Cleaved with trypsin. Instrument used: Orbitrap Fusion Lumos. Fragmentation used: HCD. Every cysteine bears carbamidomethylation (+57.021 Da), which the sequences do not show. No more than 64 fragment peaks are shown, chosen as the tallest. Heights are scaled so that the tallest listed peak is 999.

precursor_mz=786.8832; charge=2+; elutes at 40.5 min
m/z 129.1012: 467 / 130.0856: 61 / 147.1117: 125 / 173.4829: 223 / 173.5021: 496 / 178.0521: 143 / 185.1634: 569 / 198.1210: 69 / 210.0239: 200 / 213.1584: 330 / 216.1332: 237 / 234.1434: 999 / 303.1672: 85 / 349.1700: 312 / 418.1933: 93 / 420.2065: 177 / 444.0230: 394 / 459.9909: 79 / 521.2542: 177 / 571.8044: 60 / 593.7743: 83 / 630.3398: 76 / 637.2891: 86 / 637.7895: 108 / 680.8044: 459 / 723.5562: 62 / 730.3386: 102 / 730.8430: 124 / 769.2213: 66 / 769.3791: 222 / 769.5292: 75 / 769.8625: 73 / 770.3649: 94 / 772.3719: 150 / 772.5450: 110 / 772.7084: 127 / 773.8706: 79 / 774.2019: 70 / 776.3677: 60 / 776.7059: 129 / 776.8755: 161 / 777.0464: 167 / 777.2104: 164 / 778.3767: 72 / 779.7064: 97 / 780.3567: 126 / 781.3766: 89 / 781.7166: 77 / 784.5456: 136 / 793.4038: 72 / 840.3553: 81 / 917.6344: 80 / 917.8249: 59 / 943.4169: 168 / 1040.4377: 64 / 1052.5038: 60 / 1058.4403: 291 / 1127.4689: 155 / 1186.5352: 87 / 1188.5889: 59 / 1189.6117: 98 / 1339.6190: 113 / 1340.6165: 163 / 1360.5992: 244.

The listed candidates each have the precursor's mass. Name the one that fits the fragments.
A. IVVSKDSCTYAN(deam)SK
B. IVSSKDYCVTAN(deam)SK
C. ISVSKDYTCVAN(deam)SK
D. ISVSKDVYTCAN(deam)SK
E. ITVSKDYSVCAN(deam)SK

Option B. b and y ions that find a matching peak: 9 for A, 19 for B, 14 for C, 12 for D and 6 for E.

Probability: 0.99
Fragment annotation: 147.1117 = y1; 234.1434 = y2; 349.1700 = y3; 420.2065 = y4; 521.2542 = y5; 780.3567 = y7; 943.4169 = y8; 1058.4403 = y9; 1186.5352 = y10; 593.7743 = y10^2; 637.2891 = y11^2; 1360.5992 = y12; 680.8044 = y12^2; 730.3386 = y13^2; 213.1584 = b2; 630.3398 = b6; 793.4038 = b7; 1052.5038 = b9; 1339.6190 = b12; 129.1012 = y1-H2O; 130.0856 = y1-NH3; 216.1332 = y2-H2O; 1040.4377 = y9-H2O; 185.1634 = a2; 303.1672 = int(SSK); 418.1933 = int(SSKD); 637.7895 = y11^2 M+1; 730.8430 = y13^2 M+1; 1340.6165 = b12 M+1